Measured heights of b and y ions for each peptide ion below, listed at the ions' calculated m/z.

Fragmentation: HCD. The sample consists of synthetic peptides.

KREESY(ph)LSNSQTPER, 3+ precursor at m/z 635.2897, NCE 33
175.119 | 33 "y1"; 201.111 | 7 "y3++"; 251.635 | 4 "y4++"; 285.203 | 6 "b2"; 304.162 | 4 "y2"; 315.664 | 7 "y5++"; 401.214 | 100 "y3"; 414.246 | 4 "b3"
437.179 | 60 "b6++"; 493.721 | 31 "b7++"; 502.262 | 93 "y4"; 537.237 | 26 "b8++"; 543.289 | 12 "b4"; 594.258 | 22 "b9++"; 630.321 | 75 "y5"; 637.774 | 28 "y10++"
701.804 | 4 "b11++"; 717.353 | 69 "y6"; 752.327 | 4 "b12++"; 831.396 | 43 "y7"; 873.350 | 25 "b6"; 918.428 | 46 "y8"; 986.434 | 18 "b7"; 1031.512 | 4 "y9"
1073.466 | 9 "b8"; 1187.509 | 6 "b9"

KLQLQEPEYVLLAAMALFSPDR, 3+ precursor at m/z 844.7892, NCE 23
175.119 | 8 "y1"; 387.199 | 54 "y3"; 474.231 | 100 "y4"; 565.298 | 8 "b9++"; 611.388 | 5 "b5"; 614.832 | 27 "b10++"; 621.299 | 78 "y5"; 671.374 | 35 "b11++"
727.916 | 30 "b12++"; 734.383 | 49 "y6"; 740.430 | 8 "b6"; 763.435 | 68 "b13++"; 798.953 | 78 "b14++"; 805.420 | 41 "y7"; 864.474 | 27 "b15++"; 899.992 | 54 "b16++"
936.461 | 32 "y8"; 956.534 | 19 "b17++"; 1007.498 | 30 "y9"; 1030.068 | 5 "b18++"; 1073.584 | 5 "b19++"; 1078.535 | 22 "y10"; 1129.589 | 5 "b9"; 1146.091 | 5 "y20++"
1191.619 | 5 "y11"; 1228.657 | 11 "b10"; 1304.703 | 5 "y12"; 1341.741 | 5 "b11"

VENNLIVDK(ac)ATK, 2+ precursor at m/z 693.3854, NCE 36
147.113 | 9 "y1"; 229.118 | 42 "b2"; 248.160 | 15 "y2"; 319.198 | 22 "y3"; 343.161 | 14 "b3"; 457.204 | 11 "b4"; 489.303 | 42 "y4"; 570.288 | 13 "b5"
604.330 | 48 "y5"; 683.372 | 1 "b6"; 703.398 | 97 "y6"; 816.483 | 100 "y7"; 929.567 | 27 "y8"; 1043.609 | 13 "y9"; 1157.652 | 15 "y10"

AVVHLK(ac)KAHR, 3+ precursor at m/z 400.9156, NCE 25
171.113 | 14 "b2"; 175.119 | 5 "y1"; 192.111 | 1 "y3++"; 256.159 | 1 "y4++"; 312.178 | 3 "y2"; 341.211 | 3 "y5++"; 383.215 | 7 "y3"; 397.753 | 10 "y6++"
407.240 | 1 "b4"; 466.283 | 40 "y7++"; 511.310 | 5 "y4"; 513.814 | 3 "b9++"; 515.817 | 100 "y8++"; 520.324 | 3 "b5"; 565.351 | 13 "y9++"; 681.415 | 5 "y5"
690.430 | 2 "b6"; 794.500 | 8 "y6"

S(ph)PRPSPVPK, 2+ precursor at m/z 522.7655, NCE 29
147.113 | 4 "y1"; 244.166 | 77 "y2"; 351.652 | 1 "b6++"; 390.740 | 1 "y7++"; 421.160 | 3 "b3"; 439.266 | 100 "y8++"; 605.244 | 3 "b5"; 624.372 | 4 "y6"
801.365 | 35 "b7"

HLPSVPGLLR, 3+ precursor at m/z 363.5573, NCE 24
175.119 | 7 "y1"; 251.150 | 61 "b2"; 278.184 | 100 "y5++"; 288.203 | 4 "y2"; 401.287 | 7 "y3"; 435.235 | 32 "b4"; 458.309 | 47 "y4"; 534.303 | 10 "b5"
555.361 | 74 "y5"

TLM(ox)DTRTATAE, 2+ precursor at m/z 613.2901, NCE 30
148.060 | 44 "y1"; 215.139 | 56 "b2"; 219.098 | 46 "y2"; 320.145 | 13 "y3"; 362.174 | 5 "b3"; 418.203 | 6 "b7++"; 453.721 | 12 "b8++"; 504.245 | 16 "b9++"
506.224 | 18 "y9++"; 539.763 | 8 "b10++"; 562.766 | 10 "y10++"; 648.331 | 12 "y6"; 734.350 | 11 "b6"; 749.379 | 29 "y7"; 864.406 | 59 "y8"; 906.435 | 29 "b8"
1007.483 | 25 "b9"; 1011.441 | 100 "y9"; 1078.520 | 9 "b10"

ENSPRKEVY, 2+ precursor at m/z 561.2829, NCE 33
182.081 | 92 "y1"; 244.093 | 38 "b2"; 281.150 | 42 "y2"; 331.125 | 12 "b3"; 356.690 | 4 "b6++"; 396.224 | 17 "y6++"; 421.212 | 33 "b7++"; 439.740 | 42 "y7++"
470.746 | 71 "b8++"; 496.762 | 62 "y8++"; 538.287 | 21 "y4"; 584.279 | 8 "b5"; 712.374 | 29 "b6"; 791.441 | 100 "y6"; 841.416 | 62 "b7"; 878.473 | 92 "y7"
940.485 | 29 "b8"; 992.516 | 12 "y8"